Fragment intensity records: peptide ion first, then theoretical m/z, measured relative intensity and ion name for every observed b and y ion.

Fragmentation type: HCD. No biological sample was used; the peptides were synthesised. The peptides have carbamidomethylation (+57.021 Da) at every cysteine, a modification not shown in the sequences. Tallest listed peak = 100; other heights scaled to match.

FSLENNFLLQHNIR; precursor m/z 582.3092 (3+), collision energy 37
1. m/z = 175.119 | int = 22 | ann = y1
2. m/z = 235.108 | int = 29 | ann = b2
3. m/z = 270.156 | int = 5 | ann = y4++
4. m/z = 288.203 | int = 11 | ann = y2
5. m/z = 334.185 | int = 2 | ann = y5++
6. m/z = 390.727 | int = 9 | ann = y6++
7. m/z = 402.246 | int = 29 | ann = y3
8. m/z = 447.269 | int = 7 | ann = y7++
9. m/z = 520.804 | int = 8 | ann = y8++
10. m/z = 539.305 | int = 73 | ann = y4
11. m/z = 577.825 | int = 5 | ann = y9++
12. m/z = 591.277 | int = 2 | ann = b5
13. m/z = 634.847 | int = 9 | ann = y10++
14. m/z = 667.363 | int = 86 | ann = y5
15. m/z = 699.368 | int = 6 | ann = y11++
16. m/z = 705.320 | int = 5 | ann = b6
17. m/z = 755.910 | int = 3 | ann = y12++
18. m/z = 780.448 | int = 100 | ann = y6
19. m/z = 799.426 | int = 2 | ann = y13++
20. m/z = 893.532 | int = 69 | ann = y7
21. m/z = 1040.600 | int = 26 | ann = y8
22. m/z = 1154.643 | int = 11 | ann = y9
23. m/z = 1268.686 | int = 10 | ann = y10
24. m/z = 1397.728 | int = 4 | ann = y11

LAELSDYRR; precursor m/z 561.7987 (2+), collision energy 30
1. m/z = 175.119 | int = 80 | ann = y1
2. m/z = 185.128 | int = 86 | ann = b2
3. m/z = 305.159 | int = 5 | ann = y4++
4. m/z = 314.171 | int = 85 | ann = b3
5. m/z = 348.675 | int = 8 | ann = y5++
6. m/z = 405.217 | int = 100 | ann = y6++
7. m/z = 427.255 | int = 13 | ann = b4
8. m/z = 469.738 | int = 59 | ann = y7++
9. m/z = 494.283 | int = 81 | ann = y3
10. m/z = 505.257 | int = 78 | ann = y8++
11. m/z = 514.287 | int = 2 | ann = b5
12. m/z = 609.310 | int = 14 | ann = y4
13. m/z = 629.314 | int = 18 | ann = b6
14. m/z = 696.342 | int = 29 | ann = y5
15. m/z = 809.426 | int = 16 | ann = y6
16. m/z = 938.469 | int = 14 | ann = y7
17. m/z = 948.479 | int = 30 | ann = b8
18. m/z = 1009.506 | int = 7 | ann = y8

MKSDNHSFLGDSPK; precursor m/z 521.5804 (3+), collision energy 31
1. m/z = 147.113 | int = 6 | ann = y1
2. m/z = 244.166 | int = 22 | ann = y2
3. m/z = 260.143 | int = 9 | ann = b2
4. m/z = 331.198 | int = 20 | ann = y3
5. m/z = 347.175 | int = 3 | ann = b3
6. m/z = 357.155 | int = 8 | ann = b6++
7. m/z = 400.671 | int = 8 | ann = b7++
8. m/z = 446.225 | int = 2 | ann = y4
9. m/z = 462.202 | int = 4 | ann = b4
10. m/z = 474.206 | int = 3 | ann = b8++
11. m/z = 494.248 | int = 8 | ann = y9++
12. m/z = 503.246 | int = 21 | ann = y5
13. m/z = 530.748 | int = 1 | ann = b9++
14. m/z = 551.270 | int = 17 | ann = y10++
15. m/z = 576.245 | int = 2 | ann = b5
16. m/z = 608.783 | int = 7 | ann = y11++
17. m/z = 616.330 | int = 20 | ann = y6
18. m/z = 616.772 | int = 6 | ann = b11++
19. m/z = 652.299 | int = 100 | ann = y12++
20. m/z = 660.288 | int = 4 | ann = b12++
21. m/z = 713.304 | int = 4 | ann = b6
22. m/z = 716.347 | int = 47 | ann = y13++
23. m/z = 763.398 | int = 25 | ann = y7
24. m/z = 800.336 | int = 2 | ann = b7
25. m/z = 850.430 | int = 28 | ann = y8
26. m/z = 947.404 | int = 2 | ann = b8
27. m/z = 987.489 | int = 3 | ann = y9
28. m/z = 1101.532 | int = 4 | ann = y10
29. m/z = 1216.559 | int = 1 | ann = y11

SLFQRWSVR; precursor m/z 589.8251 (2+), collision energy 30
1. m/z = 175.119 | int = 100 | ann = y1
2. m/z = 201.123 | int = 50 | ann = b2
3. m/z = 547.299 | int = 50 | ann = y4
4. m/z = 1004.531 | int = 50 | ann = b8

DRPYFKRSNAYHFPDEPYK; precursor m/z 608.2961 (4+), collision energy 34
1. m/z = 147.113 | int = 86 | ann = y1
2. m/z = 272.135 | int = 33 | ann = b2
3. m/z = 310.176 | int = 30 | ann = y2
4. m/z = 374.679 | int = 20 | ann = y6++
5. m/z = 407.229 | int = 84 | ann = y3
6. m/z = 512.588 | int = 24 | ann = b12+++
7. m/z = 532.251 | int = 7 | ann = b4
8. m/z = 536.271 | int = 19 | ann = y4
9. m/z = 561.611 | int = 7 | ann = b13+++
10. m/z = 618.318 | int = 33 | ann = b10++
11. m/z = 632.304 | int = 29 | ann = b15+++
12. m/z = 651.298 | int = 16 | ann = y5
13. m/z = 675.318 | int = 7 | ann = b16+++
14. m/z = 679.320 | int = 7 | ann = b5
15. m/z = 699.849 | int = 100 | ann = b11++
16. m/z = 720.350 | int = 12 | ann = y17+++
17. m/z = 748.351 | int = 71 | ann = y6
18. m/z = 768.379 | int = 68 | ann = b12++
19. m/z = 841.913 | int = 22 | ann = b13++
20. m/z = 890.439 | int = 5 | ann = b14++
21. m/z = 895.420 | int = 10 | ann = y7
22. m/z = 947.953 | int = 11 | ann = b15++

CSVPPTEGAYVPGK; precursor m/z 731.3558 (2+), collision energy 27
1. m/z = 147.113 | int = 2 | ann = y1
2. m/z = 204.134 | int = 2 | ann = y2
3. m/z = 248.070 | int = 10 | ann = b2
4. m/z = 301.187 | int = 27 | ann = y3
5. m/z = 347.138 | int = 16 | ann = b3
6. m/z = 509.764 | int = 4 | ann = y10++
7. m/z = 558.290 | int = 100 | ann = y11++
8. m/z = 607.824 | int = 2 | ann = y12++
9. m/z = 691.377 | int = 2 | ann = y7
10. m/z = 1018.520 | int = 9 | ann = y10
11. m/z = 1062.456 | int = 2 | ann = b10
12. m/z = 1115.573 | int = 64 | ann = y11
13. m/z = 1161.525 | int = 4 | ann = b11
14. m/z = 1214.642 | int = 3 | ann = y12